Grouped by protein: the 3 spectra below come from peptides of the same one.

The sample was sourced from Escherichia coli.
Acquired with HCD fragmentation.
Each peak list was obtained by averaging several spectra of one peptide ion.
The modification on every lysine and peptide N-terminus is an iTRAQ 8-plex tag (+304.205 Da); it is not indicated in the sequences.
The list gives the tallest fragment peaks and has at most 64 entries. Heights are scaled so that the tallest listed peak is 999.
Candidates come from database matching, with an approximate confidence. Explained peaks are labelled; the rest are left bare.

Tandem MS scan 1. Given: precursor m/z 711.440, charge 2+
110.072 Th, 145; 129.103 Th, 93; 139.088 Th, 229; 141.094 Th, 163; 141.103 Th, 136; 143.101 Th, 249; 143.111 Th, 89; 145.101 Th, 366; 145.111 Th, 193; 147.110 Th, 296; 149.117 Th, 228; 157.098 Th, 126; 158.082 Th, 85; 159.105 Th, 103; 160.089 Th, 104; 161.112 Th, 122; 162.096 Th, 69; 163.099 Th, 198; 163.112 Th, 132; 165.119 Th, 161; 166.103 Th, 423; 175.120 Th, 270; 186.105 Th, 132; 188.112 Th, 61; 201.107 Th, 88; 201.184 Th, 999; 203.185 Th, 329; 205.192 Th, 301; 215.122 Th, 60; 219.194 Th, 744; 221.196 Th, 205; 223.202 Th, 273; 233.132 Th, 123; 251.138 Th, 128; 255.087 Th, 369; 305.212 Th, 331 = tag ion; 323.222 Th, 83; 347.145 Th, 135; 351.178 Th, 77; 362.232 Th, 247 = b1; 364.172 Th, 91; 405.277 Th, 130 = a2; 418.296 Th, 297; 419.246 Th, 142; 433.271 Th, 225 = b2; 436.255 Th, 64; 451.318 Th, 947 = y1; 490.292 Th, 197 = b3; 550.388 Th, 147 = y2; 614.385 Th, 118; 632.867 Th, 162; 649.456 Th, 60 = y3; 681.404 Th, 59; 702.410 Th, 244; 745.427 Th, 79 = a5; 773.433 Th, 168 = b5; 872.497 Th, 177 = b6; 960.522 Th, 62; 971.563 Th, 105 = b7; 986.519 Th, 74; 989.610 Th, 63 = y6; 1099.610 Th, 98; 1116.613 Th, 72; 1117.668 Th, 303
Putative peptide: GAGPWVVK - 0.99

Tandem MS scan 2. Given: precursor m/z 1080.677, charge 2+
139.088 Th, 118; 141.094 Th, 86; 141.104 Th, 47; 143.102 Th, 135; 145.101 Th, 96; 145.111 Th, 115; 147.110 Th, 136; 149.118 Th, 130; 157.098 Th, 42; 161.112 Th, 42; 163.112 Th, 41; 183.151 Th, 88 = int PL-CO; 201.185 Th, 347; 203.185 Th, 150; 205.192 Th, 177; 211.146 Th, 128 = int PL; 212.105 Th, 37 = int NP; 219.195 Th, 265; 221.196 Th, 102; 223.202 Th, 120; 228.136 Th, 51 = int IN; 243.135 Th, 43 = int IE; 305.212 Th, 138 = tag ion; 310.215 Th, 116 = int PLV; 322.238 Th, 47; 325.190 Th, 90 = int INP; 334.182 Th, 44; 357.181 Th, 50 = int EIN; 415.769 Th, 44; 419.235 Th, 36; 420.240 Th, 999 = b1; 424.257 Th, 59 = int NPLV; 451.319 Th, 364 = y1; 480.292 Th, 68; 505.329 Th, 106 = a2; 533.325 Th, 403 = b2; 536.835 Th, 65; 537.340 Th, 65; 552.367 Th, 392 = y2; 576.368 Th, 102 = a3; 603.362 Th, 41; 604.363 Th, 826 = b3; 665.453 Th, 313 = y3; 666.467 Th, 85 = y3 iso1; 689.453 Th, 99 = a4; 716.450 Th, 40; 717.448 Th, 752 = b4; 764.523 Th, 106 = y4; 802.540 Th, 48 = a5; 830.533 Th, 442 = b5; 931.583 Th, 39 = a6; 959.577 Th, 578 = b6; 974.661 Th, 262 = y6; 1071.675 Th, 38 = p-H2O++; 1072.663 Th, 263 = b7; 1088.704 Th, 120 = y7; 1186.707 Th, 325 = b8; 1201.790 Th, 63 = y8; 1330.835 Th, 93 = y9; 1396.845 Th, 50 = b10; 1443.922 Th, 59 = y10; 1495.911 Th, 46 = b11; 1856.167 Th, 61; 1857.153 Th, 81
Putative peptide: DLALIEINPLVITK - 0.99

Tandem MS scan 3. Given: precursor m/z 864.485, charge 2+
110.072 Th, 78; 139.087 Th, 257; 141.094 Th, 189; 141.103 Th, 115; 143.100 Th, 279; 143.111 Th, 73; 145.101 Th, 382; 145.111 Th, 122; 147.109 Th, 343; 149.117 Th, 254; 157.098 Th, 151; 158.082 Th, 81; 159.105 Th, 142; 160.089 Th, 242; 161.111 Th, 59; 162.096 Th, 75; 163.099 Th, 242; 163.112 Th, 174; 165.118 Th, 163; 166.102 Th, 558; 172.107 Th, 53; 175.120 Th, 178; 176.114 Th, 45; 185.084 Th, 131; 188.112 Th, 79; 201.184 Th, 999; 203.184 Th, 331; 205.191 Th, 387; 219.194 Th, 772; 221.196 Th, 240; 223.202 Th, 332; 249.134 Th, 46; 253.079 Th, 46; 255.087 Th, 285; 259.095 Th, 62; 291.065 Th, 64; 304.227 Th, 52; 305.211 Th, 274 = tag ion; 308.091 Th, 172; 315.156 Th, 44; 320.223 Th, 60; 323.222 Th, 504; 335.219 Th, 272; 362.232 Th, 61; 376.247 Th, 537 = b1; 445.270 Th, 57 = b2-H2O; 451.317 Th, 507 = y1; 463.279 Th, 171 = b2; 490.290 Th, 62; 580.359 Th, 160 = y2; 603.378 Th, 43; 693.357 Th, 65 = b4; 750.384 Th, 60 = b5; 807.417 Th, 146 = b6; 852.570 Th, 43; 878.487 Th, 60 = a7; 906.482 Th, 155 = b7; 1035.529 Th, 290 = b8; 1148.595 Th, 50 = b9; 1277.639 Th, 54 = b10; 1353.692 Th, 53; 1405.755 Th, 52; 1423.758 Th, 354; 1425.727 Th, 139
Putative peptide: ASTEGGVEIEK - 0.99

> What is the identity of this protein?
Succinate--CoA ligase [ADP-forming] subunit beta (sucC, P0A836).

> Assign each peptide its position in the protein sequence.
GAGPWVVK (39-46), ASTEGGVEIEK (125-135), DLALIEINPLVITK (192-205).

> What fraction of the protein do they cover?
Out of 388 residues, 33; that is 9%.